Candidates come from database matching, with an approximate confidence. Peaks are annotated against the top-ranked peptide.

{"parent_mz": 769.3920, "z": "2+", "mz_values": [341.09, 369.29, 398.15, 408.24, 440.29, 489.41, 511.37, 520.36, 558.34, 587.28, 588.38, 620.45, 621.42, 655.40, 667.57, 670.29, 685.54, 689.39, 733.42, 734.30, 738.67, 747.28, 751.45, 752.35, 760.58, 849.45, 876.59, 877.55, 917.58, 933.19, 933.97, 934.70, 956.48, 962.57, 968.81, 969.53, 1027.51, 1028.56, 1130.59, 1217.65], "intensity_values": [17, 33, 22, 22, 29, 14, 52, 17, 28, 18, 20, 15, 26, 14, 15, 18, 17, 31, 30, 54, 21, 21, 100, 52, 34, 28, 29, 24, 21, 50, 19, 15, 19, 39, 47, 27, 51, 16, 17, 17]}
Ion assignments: [(408.24, "y4"), (621.42, "y6 +NV"), (734.30, "y7 +I"), (849.45, "y8 +D"), (962.57, "y9 +L"), (689.39, "b6"), (917.58, "b8 +DI"), (1130.59, "b10 +NV"), (1217.65, "b11 +S"), (558.34, "b5-H2O"), (760.58, "p-H2O^2")]
Candidates:
1. [Formyl]-M[Oxidation]LSSILDINVSSSK, 30%
2. none of these, 70%
Observed mass: 1536.769 Da

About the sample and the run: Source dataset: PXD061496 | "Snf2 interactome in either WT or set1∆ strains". Species of origin: Saccharomyces cerevisiae. Sample conditions: material: Snf2-GFP affinity purification; extract: GFP nanobody pull-down, in-gel trypsin digest. Peptides were produced with trypsin as the protease. Data were collected on Orbitrap Fusion. Fragment masses are of low resolution, good to about 0.5 m/z.